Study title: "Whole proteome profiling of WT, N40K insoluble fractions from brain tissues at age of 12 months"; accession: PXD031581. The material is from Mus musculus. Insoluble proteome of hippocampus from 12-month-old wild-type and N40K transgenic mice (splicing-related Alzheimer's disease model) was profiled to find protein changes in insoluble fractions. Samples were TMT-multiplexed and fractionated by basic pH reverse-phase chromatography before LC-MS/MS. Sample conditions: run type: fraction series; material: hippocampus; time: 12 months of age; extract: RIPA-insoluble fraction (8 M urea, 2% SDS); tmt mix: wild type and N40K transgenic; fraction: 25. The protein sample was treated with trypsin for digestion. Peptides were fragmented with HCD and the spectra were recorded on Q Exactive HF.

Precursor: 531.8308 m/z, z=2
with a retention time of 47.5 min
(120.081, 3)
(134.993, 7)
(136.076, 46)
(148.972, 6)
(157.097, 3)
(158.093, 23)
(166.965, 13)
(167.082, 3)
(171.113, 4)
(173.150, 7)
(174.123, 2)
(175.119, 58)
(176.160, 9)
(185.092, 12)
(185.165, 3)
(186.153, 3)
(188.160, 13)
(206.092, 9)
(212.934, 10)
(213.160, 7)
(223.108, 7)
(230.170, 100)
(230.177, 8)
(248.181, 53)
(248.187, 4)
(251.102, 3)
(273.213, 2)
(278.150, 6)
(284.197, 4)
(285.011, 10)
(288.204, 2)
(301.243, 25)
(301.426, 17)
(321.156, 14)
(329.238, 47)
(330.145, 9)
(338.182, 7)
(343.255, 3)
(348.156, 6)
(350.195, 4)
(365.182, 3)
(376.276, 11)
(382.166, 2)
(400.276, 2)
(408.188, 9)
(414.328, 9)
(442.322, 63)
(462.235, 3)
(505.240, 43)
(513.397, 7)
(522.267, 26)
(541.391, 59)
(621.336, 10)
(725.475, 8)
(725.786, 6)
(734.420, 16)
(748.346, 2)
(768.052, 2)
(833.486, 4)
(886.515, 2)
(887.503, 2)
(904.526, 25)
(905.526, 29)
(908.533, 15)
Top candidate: [TMT6plex]-VLVPSYR 98%
Formula: C47[13C]4H84N11[15N]O12
Theoretical neutral mass: 1061.6436 Da
Error: +3.2 ppm
Explained intensity: 67%
Cleavages seen: 5 of 6
Protein match: LIM domain only 7 (Lmo7, A0AAQ4VMW3)
Residues: 576-582
Residues whose order the peaks leave open: P4-S5
Assignments: Imm-Y = 136.076, internal PS-CO = 157.097, y1-NH3 = 158.093, internal PS-H2O = 167.082, y1 = 175.119, internal PS = 185.092, internal LV-CO = 185.165, internal LV = 213.160, internal SY-CO = 223.108, cleaved tag = 230.170, internal SY = 251.102, a1 = 301.243, y2-NH3 = 321.156, b1 = 329.238, internal PSY-H2O = 330.145, y2 = 338.182, internal PSY = 348.156, y3-NH3 = 408.188, a2 = 414.328, b2 = 442.322, y4-NH3 = 505.240, a3 = 513.397, y4 = 522.267, b3 = 541.391, y5 = 621.336, b5 = 725.475, y6 = 734.420